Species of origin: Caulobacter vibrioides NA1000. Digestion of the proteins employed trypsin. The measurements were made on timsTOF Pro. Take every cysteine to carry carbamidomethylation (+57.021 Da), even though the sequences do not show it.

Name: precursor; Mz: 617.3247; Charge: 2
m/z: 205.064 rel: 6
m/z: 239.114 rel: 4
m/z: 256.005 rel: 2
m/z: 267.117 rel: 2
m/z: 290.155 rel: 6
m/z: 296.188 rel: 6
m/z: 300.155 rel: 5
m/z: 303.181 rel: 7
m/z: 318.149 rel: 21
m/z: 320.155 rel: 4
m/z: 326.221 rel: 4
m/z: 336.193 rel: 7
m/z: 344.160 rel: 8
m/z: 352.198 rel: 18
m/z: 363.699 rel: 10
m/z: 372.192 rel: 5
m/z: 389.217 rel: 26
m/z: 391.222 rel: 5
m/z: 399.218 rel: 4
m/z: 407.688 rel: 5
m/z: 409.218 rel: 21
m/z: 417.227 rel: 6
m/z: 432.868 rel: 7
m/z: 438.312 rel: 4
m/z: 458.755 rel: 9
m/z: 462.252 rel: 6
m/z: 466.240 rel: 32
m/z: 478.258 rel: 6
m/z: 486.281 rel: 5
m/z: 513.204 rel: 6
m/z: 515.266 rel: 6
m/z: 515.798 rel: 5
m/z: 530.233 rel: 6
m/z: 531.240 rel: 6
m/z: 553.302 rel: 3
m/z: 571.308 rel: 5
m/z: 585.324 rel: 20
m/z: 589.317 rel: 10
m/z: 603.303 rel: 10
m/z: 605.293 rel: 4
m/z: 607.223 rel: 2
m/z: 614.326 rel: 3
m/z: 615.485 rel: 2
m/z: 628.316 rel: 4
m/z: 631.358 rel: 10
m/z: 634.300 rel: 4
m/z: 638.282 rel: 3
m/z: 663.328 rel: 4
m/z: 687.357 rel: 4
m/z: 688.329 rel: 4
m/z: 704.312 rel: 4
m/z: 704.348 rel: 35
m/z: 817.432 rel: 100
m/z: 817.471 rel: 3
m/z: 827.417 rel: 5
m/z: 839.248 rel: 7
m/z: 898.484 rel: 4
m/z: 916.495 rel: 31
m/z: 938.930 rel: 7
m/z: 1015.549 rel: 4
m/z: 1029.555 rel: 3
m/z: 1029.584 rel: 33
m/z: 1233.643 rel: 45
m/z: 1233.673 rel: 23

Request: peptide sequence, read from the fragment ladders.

The precursor has m/z 617.3247 and charge 2+, which gives a neutral mass of 1232.635 Da.

The y ions, taken from the C-terminus, build up from water plus a proton (19.018):
y2 303.181: +284.163 = possibly Q + R (order not shown)
y3 466.240: +163.059 = Y
y4 603.303: +137.063 = H
y5 704.348: +101.045 = T
y6 817.432: +113.084 = L/I
y7 916.495: +99.063 = V
y8 1029.584: +113.089 = L/I
Last y ion to MH+: 204.06 = possibly G + M(+15.99) (order not shown)

b series (read from the N-terminus; start 1.007, a proton):
b2 205.064: +204.057 = possibly G + M(+15.99) (order not shown)
b3 318.149: +113.085 = L/I
b(n) 631.358: +313.209 = a gap that this step does not resolve

Reading, N- to C-terminus: [204.057 Da]LVLTHY[284.163 Da] (unresolved stretches are given as masses). I and L are not distinguished.

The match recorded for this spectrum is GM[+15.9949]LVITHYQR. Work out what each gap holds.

Gap 204.057 -> GM[+15.9949] (204.057)
Gap 284.163 -> QR (284.160)
The whole peptide comes to 1232.634 Da, against 1232.635 measured.

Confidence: 0.99
Labelled peaks: b2 at 205.064; int(TH) at 239.114; a3 at 290.155; y2 at 303.181; b3 at 318.149; y5-NH3++ at 344.160; int(ITH) at 352.198; y6++ at 409.218; y7++ at 458.755; y3 at 466.240; int(THYQ) at 530.233; prec-CH4SO++ at 585.324; y4 at 603.303; b6 at 631.358; y5 at 704.348; y6 at 817.432; y7-H2O at 898.484; y7 at 916.495; y8 at 1029.584; prec at 1233.643